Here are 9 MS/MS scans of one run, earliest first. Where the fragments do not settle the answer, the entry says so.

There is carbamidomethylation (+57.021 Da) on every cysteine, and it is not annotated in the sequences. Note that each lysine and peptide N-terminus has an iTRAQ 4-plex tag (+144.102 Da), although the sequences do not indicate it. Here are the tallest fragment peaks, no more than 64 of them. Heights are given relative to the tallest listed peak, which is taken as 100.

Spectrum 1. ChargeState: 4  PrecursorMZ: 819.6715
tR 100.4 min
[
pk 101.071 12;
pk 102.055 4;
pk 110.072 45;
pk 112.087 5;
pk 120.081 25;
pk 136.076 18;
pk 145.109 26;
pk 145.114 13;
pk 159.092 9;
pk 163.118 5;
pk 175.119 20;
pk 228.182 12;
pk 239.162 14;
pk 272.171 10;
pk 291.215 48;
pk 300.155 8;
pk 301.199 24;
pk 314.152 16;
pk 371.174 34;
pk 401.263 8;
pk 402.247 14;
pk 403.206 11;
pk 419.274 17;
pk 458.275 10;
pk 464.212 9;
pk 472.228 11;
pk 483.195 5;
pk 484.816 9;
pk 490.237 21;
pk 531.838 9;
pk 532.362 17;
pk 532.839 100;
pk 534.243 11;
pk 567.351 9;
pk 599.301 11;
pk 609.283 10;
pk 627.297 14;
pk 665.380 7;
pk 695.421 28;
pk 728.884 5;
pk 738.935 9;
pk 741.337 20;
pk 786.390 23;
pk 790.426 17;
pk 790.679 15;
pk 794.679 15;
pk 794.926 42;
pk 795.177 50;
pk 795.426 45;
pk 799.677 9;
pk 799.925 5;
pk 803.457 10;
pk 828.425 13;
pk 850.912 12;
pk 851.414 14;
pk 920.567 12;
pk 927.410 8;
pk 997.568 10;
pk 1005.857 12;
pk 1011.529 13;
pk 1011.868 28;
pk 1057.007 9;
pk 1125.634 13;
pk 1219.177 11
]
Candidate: GGSGSHNWGTVKDELTES(+79.97)PKYIQK isolated at M+1
Chance of being right: 98%
Other candidates: none close
Matched intensity: 69%
Neutral mass: 3274.657 Da (M+1 peak)
Fragment matches: [(101.071, "Q immonium"), (102.055, "E immonium"), (110.072, "H immonium"), (136.076, "Y immonium"), (145.109, "tag ion"), (159.092, "W immonium"), (291.215, "y1"), (314.152, "b6(2+)"), (371.174, "b7(2+)"), (401.263, "y2-18"), (402.247, "y2-17"), (403.206, "b4"), (419.274, "y2"), (464.212, "b8(2+)"), (472.228, "b5-18"), (490.237, "b5"), (532.362, "y3"), (532.839, "y6(2+)"), (534.243, "b10-18(2+)"), (567.351, "y7-98(2+)"), (599.301, "a6"), (609.283, "b6-18"), (627.297, "b6"), (695.421, "y4"), (728.884, "b12(2+)"), (738.935, "y10-98(2+)"), (741.337, "b7"), (786.390, "b13(2+)"), (794.926, "p-98(4+)"), (795.177, "p-98(4+) M+1"), (795.426, "p-98(4+) M+2"), (803.457, "y11-98(2+)"), (850.912, "b14(2+)"), (851.414, "b14(2+) M+1"), (1057.007, "b18-98(2+)"), (1125.634, "y16-98(2+)")]

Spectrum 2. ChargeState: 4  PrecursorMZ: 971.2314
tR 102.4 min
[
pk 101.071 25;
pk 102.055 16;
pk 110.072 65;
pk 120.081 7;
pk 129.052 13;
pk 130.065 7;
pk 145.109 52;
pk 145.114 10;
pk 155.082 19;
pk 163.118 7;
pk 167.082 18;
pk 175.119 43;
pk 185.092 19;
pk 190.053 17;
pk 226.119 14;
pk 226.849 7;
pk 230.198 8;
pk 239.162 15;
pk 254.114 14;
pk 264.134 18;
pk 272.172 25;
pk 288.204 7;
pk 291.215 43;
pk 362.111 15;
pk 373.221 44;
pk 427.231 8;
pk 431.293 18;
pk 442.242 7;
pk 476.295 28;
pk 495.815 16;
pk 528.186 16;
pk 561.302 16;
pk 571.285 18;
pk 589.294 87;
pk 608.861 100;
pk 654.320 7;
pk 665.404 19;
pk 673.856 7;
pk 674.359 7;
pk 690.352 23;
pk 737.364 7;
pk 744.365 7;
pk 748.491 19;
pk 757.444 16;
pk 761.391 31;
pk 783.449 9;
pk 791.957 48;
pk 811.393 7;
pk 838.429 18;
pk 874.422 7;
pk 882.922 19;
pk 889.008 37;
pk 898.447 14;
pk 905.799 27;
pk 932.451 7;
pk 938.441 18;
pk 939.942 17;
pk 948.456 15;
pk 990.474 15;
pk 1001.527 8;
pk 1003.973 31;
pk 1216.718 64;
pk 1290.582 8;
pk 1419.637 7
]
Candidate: LDSEPSETAKESSDNQPPS(+79.97)PSLPEELKGQK isolated at M+1
Chance of being right: 95%
Other candidates: none close
Matched intensity: 61%
Neutral mass: 3880.896 Da (M+1 peak)
Fragment matches: [(101.071, "Q immonium"), (102.055, "E immonium"), (145.109, "tag ion"), (167.082, "internal PS-18"), (185.092, "internal PS"), (226.119, "internal QP"), (230.198, "a1"), (291.215, "y1"), (362.111, "internal PPS(+79.97)"), (373.221, "b2"), (431.293, "y5(2+)"), (442.242, "b3-18"), (476.295, "y3"), (495.815, "y6(2+)"), (561.302, "a4"), (571.285, "b4-18"), (589.294, "b4"), (608.861, "y8(2+)"), (665.404, "y9(2+)"), (673.856, "b10(2+)"), (674.359, "b10(2+) M+1"), (748.491, "y4"), (757.444, "y11(2+)"), (791.957, "y12-98(2+)"), (882.922, "b14(2+)"), (889.008, "y14-98(2+)"), (939.942, "b15(2+)"), (1003.973, "b16(2+)"), (1216.718, "y8")]

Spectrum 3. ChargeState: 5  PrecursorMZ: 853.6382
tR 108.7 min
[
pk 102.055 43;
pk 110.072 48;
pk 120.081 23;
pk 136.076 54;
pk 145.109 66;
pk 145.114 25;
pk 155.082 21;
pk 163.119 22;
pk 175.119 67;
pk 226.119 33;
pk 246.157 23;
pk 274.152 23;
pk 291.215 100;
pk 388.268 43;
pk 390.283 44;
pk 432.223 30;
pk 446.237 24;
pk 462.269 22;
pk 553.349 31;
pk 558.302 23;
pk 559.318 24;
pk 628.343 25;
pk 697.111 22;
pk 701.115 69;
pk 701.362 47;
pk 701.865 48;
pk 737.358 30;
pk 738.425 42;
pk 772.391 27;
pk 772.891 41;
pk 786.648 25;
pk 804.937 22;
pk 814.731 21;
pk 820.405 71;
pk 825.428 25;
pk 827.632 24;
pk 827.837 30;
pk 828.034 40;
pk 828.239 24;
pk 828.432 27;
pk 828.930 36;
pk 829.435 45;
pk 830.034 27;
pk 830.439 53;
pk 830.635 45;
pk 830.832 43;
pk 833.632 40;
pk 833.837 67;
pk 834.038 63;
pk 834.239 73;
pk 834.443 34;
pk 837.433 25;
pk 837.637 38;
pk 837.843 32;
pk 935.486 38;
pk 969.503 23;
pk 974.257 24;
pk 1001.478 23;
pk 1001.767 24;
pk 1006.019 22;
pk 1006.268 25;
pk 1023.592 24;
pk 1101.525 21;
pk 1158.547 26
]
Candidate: ESAPVIREEATSELPGAERPGRPASS(+79.97)PQDATIGQYVK isolated at M+2
Chance of being right: 70%
Other candidates: ESAPVIREEATSELPGAERPGRPAS(+79.97)SPQDATIGQYVK isolated at M+2 [15%]
Same sequence; the site is what is uncertain.
Neutral mass: 4263.155 Da (M+2 peak)
Fragment matches, taking the likeliest candidate: [(102.055, "E immonium"), (136.076, "Y immonium"), (145.109, "tag ion"), (226.119, "internal PGA"), (246.157, "a1"), (274.152, "b1"), (291.215, "y1"), (390.283, "y2"), (432.223, "b3"), (553.349, "y3"), (628.343, "b5"), (738.425, "y5"), (772.391, "b13(2+)"), (772.891, "b13(2+) M+1"), (828.930, "b14(2+)"), (829.435, "b14(2+) M+1"), (833.632, "p-98(5+)"), (833.837, "p-98(5+) M+1"), (834.038, "p-98(5+) M+2"), (834.239, "p-98(5+) M+3"), (1006.019, "b18(2+)"), (1023.592, "y8")]

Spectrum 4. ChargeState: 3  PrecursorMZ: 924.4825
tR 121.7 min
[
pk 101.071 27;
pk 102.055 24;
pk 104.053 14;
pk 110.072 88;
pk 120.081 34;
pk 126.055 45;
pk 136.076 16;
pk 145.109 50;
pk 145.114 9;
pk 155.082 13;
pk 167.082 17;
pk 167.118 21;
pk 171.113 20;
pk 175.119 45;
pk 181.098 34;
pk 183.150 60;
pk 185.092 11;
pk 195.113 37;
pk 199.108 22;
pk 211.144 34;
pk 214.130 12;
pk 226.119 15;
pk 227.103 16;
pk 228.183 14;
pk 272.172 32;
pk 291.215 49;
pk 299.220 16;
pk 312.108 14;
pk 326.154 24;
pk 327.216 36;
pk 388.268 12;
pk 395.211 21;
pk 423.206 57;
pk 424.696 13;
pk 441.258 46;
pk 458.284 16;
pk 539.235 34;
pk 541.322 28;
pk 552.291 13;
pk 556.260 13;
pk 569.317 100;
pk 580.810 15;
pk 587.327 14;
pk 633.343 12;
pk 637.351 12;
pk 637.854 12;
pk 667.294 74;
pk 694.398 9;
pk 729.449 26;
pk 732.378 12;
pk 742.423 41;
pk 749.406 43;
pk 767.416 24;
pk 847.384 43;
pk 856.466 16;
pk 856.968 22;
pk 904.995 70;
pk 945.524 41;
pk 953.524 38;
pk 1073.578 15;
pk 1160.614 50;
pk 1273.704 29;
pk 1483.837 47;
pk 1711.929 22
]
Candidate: S(+79.97)LNQPTPPPMPILSQSEAKNPR isolated at M+1
Chance of being right: 99%
Other candidates: none close
Matched intensity: 73%
Neutral mass: 2770.426 Da (M+1 peak)
Fragment matches: [(101.071, "Q immonium"), (102.055, "E immonium"), (104.053, "M immonium"), (145.109, "tag ion"), (167.118, "internal PP-28"), (171.113, "internal PT-28"), (175.119, "y1"), (181.098, "internal PT-18"), (183.150, "internal PI-28"), (195.113, "internal PP"), (199.108, "internal PT"), (211.144, "internal PI"), (226.119, "internal QP"), (272.172, "y2"), (312.108, "b1"), (326.154, "internal PPM"), (327.216, "b2-98"), (423.206, "internal PPPM"), (441.258, "b3-98"), (458.284, "internal AKN"), (539.235, "b3"), (569.317, "b4-98"), (580.810, "y9(2+)"), (587.327, "internal EAKN"), (633.343, "internal PPPMPI"), (637.351, "y10(2+)"), (637.854, "y10(2+) M+1"), (667.294, "b4"), (729.449, "y5"), (742.423, "y12(2+)"), (767.416, "b6-98"), (847.384, "b6-18"), (856.466, "y14(2+)"), (856.968, "y14(2+) M+1"), (904.995, "y15(2+)"), (945.524, "y7"), (953.524, "y16(2+)"), (1073.578, "y8"), (1160.614, "y9"), (1273.704, "y10"), (1483.837, "y12"), (1711.929, "y14")]

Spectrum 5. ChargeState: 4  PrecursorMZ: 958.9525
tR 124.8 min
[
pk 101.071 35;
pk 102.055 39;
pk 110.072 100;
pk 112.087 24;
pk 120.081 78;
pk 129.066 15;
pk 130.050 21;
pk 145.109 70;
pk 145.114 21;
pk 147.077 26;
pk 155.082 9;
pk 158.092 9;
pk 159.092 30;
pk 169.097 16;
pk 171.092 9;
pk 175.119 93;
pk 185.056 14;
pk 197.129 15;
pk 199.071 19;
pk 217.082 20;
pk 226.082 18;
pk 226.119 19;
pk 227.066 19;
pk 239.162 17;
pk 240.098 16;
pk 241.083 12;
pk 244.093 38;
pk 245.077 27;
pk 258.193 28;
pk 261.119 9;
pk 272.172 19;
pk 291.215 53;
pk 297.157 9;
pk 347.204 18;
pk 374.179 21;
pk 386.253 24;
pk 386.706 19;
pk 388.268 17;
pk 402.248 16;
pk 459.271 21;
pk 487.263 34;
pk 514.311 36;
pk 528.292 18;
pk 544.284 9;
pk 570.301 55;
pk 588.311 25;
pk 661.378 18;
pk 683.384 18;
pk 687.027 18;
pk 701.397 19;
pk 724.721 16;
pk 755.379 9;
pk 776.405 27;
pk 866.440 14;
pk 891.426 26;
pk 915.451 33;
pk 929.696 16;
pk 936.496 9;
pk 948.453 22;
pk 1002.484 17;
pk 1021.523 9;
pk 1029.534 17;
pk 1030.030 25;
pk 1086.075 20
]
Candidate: IQQFDDGGS(+79.97)DEEDIWEEKHIAFTPESQRR isolated at M+2
Chance of being right: 90%
Other candidates: none close
Matched intensity: 48%
Neutral mass: 3831.781 Da (M+2 peak)
Fragment matches: [(101.071, "Q immonium"), (102.055, "E immonium"), (110.072, "H immonium"), (112.087, "R-17 immonium"), (120.081, "F immonium"), (145.109, "tag ion"), (158.092, "y1-17"), (159.092, "W immonium"), (175.119, "y1"), (258.193, "b1"), (386.253, "b2"), (386.706, "y6(2+)"), (514.311, "b3"), (661.378, "b4"), (755.379, "y6-17"), (776.405, "b5"), (891.426, "b6"), (936.496, "y14(2+)"), (948.453, "b7"), (1029.534, "y15(2+)"), (1030.030, "y15(2+) M+1"), (1086.075, "y16(2+)")]

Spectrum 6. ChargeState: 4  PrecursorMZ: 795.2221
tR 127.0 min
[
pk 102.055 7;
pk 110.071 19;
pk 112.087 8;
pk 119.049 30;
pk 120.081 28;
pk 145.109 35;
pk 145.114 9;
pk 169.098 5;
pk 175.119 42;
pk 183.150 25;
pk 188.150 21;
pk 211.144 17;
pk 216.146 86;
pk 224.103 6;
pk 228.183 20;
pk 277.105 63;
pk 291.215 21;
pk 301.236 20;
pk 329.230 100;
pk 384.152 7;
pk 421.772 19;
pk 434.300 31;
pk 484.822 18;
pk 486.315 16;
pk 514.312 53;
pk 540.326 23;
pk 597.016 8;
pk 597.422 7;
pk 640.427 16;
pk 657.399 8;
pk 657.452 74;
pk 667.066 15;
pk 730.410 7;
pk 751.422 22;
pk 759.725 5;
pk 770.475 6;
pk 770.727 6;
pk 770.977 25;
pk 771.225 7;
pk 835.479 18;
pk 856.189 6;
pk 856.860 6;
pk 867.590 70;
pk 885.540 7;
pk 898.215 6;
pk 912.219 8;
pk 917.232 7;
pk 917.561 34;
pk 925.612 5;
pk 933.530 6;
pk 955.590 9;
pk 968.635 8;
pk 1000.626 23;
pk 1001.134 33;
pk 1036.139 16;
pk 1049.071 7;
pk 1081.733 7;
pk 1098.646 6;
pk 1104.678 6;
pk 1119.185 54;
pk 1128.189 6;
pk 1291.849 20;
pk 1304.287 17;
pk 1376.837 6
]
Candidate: AIPSGKPAS(+79.97)PVLRNEPLLTPIPLKR isolated at M+1
Chance of being right: 75%
Other candidates: AIPS(+79.97)GKPASPVLRNEPLLTPIPLKR isolated at M+1 [10%]
Same sequence; the site is what is uncertain.
Neutral mass: 3176.859 Da (M+1 peak)
Fragment matches, taking the likeliest candidate: [(102.055, "E immonium"), (112.087, "R-17 immonium"), (145.109, "tag ion"), (169.098, "internal PA"), (175.119, "y1"), (183.150, "internal IP-28"), (188.150, "a1"), (211.144, "internal IP"), (216.146, "b1"), (301.236, "a2"), (329.230, "b2"), (421.772, "b6(2+)"), (434.300, "y6(2+)"), (484.822, "y7(2+)"), (514.312, "internal PSGK"), (540.326, "b9-98(2+)"), (640.427, "y4-17"), (657.452, "y4"), (770.475, "p-98(4+)"), (770.727, "p-98(4+) M+1"), (867.590, "y6"), (968.635, "y7"), (1000.626, "y16(2+)"), (1001.134, "y16(2+) M+1"), (1081.733, "y8"), (1119.185, "y19-98(2+)"), (1291.849, "y10"), (1304.287, "y20(2+)")]

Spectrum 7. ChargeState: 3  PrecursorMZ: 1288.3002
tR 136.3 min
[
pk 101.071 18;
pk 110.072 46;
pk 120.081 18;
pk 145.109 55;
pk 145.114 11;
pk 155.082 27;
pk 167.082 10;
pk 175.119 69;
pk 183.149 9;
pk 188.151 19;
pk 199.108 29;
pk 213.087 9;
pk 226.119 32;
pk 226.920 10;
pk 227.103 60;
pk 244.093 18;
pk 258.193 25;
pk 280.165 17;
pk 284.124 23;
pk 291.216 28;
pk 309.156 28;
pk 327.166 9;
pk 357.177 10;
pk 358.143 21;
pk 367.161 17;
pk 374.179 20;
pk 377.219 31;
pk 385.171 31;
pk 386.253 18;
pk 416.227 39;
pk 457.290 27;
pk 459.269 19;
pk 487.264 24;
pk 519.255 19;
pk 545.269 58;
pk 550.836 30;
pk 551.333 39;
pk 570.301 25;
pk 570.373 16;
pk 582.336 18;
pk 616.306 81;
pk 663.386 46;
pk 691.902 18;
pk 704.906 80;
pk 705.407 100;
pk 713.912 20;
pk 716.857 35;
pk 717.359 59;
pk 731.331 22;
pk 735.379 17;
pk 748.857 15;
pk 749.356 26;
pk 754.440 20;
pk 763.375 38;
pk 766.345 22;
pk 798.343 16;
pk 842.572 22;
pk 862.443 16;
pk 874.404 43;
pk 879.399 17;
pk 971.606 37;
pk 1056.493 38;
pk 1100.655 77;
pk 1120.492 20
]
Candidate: LQALKEEPQTVPEMPGETPPLS(+79.97)PIDM(+15.99)ESQER isolated at M+2
Chance of being right: 70%
Other candidates: LQALKEEPQT(+79.97)VPEMPGETPPLSPIDM(+15.99)ESQER isolated at M+2 [15%]
Same sequence; the site is what is uncertain.
Neutral mass: 3861.879 Da (M+2 peak)
Fragment matches, taking the likeliest candidate: [(101.071, "Q immonium"), (145.109, "tag ion"), (175.119, "y1"), (258.193, "b1"), (284.124, "internal PGE"), (309.156, "internal PQT-18"), (327.166, "internal PQT"), (358.143, "internal PEM"), (385.171, "internal PGET"), (386.253, "b2"), (457.290, "b3"), (519.255, "y4"), (550.836, "b7(2+)"), (551.333, "b7(2+) M+1"), (570.373, "b4"), (663.386, "b9(2+)"), (704.906, "b10-18(2+)"), (705.407, "b10-18(2+) M+1"), (713.912, "b10(2+)"), (731.331, "y6-64"), (748.857, "y13-98(2+)"), (749.356, "y13-98(2+) M+1"), (754.440, "b11-18(2+)"), (842.572, "b5"), (971.606, "b6"), (1056.493, "y9-64"), (1100.655, "b7"), (1120.492, "y9")]

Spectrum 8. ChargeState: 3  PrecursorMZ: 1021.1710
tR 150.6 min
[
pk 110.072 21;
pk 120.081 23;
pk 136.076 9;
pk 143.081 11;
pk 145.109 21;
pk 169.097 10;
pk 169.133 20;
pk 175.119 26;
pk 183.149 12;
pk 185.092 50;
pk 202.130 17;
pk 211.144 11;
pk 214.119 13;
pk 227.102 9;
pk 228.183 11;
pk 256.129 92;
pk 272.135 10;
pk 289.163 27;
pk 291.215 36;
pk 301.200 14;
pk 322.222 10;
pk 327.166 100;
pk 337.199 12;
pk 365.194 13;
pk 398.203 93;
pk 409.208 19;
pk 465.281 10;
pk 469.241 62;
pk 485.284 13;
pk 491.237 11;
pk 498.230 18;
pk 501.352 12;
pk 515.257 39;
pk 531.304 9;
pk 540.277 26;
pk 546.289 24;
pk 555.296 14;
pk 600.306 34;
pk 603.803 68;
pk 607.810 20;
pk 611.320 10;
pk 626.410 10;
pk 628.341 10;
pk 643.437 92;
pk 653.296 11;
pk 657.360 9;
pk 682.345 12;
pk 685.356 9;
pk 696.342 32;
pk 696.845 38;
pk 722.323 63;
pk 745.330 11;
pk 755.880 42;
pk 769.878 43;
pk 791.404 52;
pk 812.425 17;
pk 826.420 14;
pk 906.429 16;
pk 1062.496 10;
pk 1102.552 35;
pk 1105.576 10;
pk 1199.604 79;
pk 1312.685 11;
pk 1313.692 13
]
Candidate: GYGSSGS(+79.97)PKN(+0.98)GQFILPPVDYLPENR
Chance of being right: 90%
Other candidates: none close
Mass error: +2.4 ppm
Matched intensity: 51%
Neutral mass: 3060.491 Da
Fragment matches: [(120.081, "F immonium"), (136.076, "Y immonium"), (145.109, "tag ion"), (175.119, "y1"), (183.149, "internal LP-28"), (202.130, "b1"), (211.144, "internal LP"), (227.102, "internal PE"), (272.135, "y2-17"), (289.163, "y2"), (337.199, "a2"), (365.194, "b2"), (409.208, "internal PPVD"), (485.284, "internal PKN(+0.98)"), (491.237, "b4-18"), (498.230, "y4-17"), (515.257, "y4"), (546.289, "b9-98(2+)"), (600.306, "y10(2+)"), (603.803, "b10-98(2+)"), (611.320, "y5-17"), (628.341, "y5"), (653.296, "b6"), (685.356, "internal PPVDYL"), (696.342, "b12-98(2+)"), (696.845, "b12-98(2+) M+1"), (722.323, "b7-98"), (745.330, "b12(2+)"), (769.878, "b13-98(2+)"), (791.404, "y6"), (826.420, "b14-98(2+)"), (906.429, "y7"), (1102.552, "y9"), (1199.604, "y10"), (1312.685, "y11"), (1313.692, "y11 M+1")]

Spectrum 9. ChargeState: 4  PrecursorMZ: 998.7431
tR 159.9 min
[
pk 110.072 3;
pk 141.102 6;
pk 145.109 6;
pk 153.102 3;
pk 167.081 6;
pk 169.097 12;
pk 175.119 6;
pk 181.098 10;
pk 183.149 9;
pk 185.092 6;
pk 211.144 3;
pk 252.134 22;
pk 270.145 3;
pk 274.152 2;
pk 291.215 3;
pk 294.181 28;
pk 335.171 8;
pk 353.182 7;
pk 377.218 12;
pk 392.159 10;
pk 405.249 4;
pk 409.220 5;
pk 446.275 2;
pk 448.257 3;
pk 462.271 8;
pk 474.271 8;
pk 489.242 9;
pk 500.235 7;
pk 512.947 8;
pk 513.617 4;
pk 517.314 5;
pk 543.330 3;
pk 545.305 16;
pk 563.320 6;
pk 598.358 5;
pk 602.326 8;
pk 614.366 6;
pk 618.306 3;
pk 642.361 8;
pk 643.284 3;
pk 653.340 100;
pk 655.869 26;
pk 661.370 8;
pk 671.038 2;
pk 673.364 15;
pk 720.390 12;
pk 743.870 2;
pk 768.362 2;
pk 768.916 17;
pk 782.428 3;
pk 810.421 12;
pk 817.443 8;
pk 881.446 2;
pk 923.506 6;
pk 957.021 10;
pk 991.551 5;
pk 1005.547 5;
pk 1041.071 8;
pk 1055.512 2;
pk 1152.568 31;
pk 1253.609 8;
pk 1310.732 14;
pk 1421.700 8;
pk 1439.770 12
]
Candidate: ESQLAHIKDEPPPLS(+79.97)PAPLT(+79.97)PATPSSLDPFFSR isolated at M+1
Chance of being right: 95%
Other candidates: none close
Matched intensity: 74%
Neutral mass: 3990.943 Da (M+1 peak)
Fragment matches: [(110.072, "H immonium"), (141.102, "internal PA-28"), (145.109, "tag ion"), (167.081, "internal PS-18"), (169.097, "internal PA"), (175.119, "y1"), (183.149, "internal PL-28"), (185.092, "internal PS"), (211.144, "internal PL"), (252.134, "internal PAT-18"), (270.145, "internal PAT"), (274.152, "b1"), (392.159, "internal PLT(+79.97)"), (405.249, "internal PPPL"), (409.220, "y3"), (489.242, "b3"), (500.235, "internal PSSLD"), (512.947, "b11(3+)"), (598.358, "b8(2+)"), (602.326, "b4"), (618.306, "y11-18(2+)"), (643.284, "internal PPLS(+79.97)PA"), (653.340, "y5"), (655.869, "b9(2+)"), (673.364, "b5"), (720.390, "b10(2+)"), (768.362, "y6"), (768.916, "b11(2+)"), (782.428, "a6"), (810.421, "b6"), (817.443, "b12(2+)"), (881.446, "y7"), (923.506, "b7"), (957.021, "b15-98(2+)"), (1005.547, "b16-98(2+)"), (1041.071, "b17-98(2+)"), (1055.512, "y9"), (1152.568, "y10"), (1253.609, "y11"), (1310.732, "b9"), (1421.700, "y13"), (1439.770, "b10")]

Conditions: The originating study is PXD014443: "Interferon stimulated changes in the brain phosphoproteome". Taxon: Mus musculus. The sample: material: primary astrocytes; extract: singly phosphorylated peptides; fraction: 2. Proteolytic enzyme: trypsin. MS used: Q Exactive.